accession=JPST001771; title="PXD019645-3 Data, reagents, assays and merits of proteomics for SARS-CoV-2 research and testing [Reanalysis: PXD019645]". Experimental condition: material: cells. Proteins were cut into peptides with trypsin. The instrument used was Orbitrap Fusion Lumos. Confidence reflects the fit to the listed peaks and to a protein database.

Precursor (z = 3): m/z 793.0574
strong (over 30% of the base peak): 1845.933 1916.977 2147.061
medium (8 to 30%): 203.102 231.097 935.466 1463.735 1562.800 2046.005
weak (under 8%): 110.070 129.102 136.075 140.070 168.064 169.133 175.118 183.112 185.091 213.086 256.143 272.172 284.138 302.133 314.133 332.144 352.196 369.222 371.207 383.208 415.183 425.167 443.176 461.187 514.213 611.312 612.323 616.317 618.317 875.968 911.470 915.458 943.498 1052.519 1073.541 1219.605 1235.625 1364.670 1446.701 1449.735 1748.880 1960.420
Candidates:
1. TETEAPWVVEGSRPPEGWPPR - secure
Modifications: none
Chemical formula: C107H157N29O33
Monoisotopic mass: 2376.1499 Da
Error: +0.2 ppm
Explained intensity: 91%
Backbone bonds with an ion: 14 of 20
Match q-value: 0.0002
Measured neutral mass: 2376.150 Da
Order not shown by the fragments: T1-E2, G11-R13, P14-E16, G17-W18
Marked peaks: 175.118 [y1]; 203.102 [a2]; 213.086 [b2-H2O]; 231.097 [b2]; 256.143 [int PW-CO]; 272.172 [y2]; 284.138 [int PW]; 302.133 [int TEA]; 314.133 [b3-H2O]; 332.144 [b3]; 352.196 [y3-NH3]; 369.222 [y3]; 383.208 [int PWV]; 443.176 [b4-H2O]; 461.187 [b4]; 514.213 [b5-H2O]; 612.323 [y5]; 618.317 [y11 2+]; 935.466 [y8]; 1235.625 [y11]; 1364.670 [y12]; 1446.701 [y13-NH3]; 1463.735 [y13]; 1562.800 [y14]; 1748.880 [y15]; 1845.933 [y16]; 1916.977 [y17]; 2046.005 [y18]; 2147.061 [y19]